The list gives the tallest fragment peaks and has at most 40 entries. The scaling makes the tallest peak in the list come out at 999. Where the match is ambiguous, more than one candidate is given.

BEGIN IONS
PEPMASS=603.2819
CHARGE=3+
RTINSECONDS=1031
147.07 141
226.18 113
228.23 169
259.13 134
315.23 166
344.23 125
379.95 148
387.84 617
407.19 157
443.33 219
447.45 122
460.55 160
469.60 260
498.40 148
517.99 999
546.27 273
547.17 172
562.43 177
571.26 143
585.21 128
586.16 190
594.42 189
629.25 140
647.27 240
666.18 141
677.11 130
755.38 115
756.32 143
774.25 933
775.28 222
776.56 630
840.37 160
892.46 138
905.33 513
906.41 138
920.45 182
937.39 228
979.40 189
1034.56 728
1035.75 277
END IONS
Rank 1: REFLTEEEPDDKGDK (confidence 0.99)
Formula: C76H118N20O31
Calculated mass: 1806.8272 Da
Mass error: -1.8 ppm
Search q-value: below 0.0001
Order taken from the database: R1-L4, K12-D14
Annotation: 147.07 = y1, 447.45 = y4, 562.43 = y5, 677.11 = y6, 774.25 = y7, 387.84 = y7²⁺, 259.13 = y7³⁺, 546.27 = b4, 647.27 = b5, 776.56 = b6, 905.33 = b7, 1034.56 = b8, 517.99 = b8²⁺, 443.33 = y8-H2O²⁺, 629.25 = b5-H2O, 775.28 = y7 M+1, 906.41 = b7 M+1, 1035.75 = b8 M+1

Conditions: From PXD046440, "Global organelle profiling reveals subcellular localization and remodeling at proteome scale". The study's record names Homo sapiens and Human coronavirus OC43. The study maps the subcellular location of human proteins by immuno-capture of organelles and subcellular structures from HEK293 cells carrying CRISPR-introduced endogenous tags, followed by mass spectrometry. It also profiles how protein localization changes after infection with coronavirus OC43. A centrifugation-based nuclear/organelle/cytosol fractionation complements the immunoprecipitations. Sample conditions: strain: HEK293; material: cells. Proteins were subjected to digestion with trypsin. Run on Orbitrap Fusion Lumos, fragmented with HCD. MS2 resolution: low (0.5 m/z tolerance).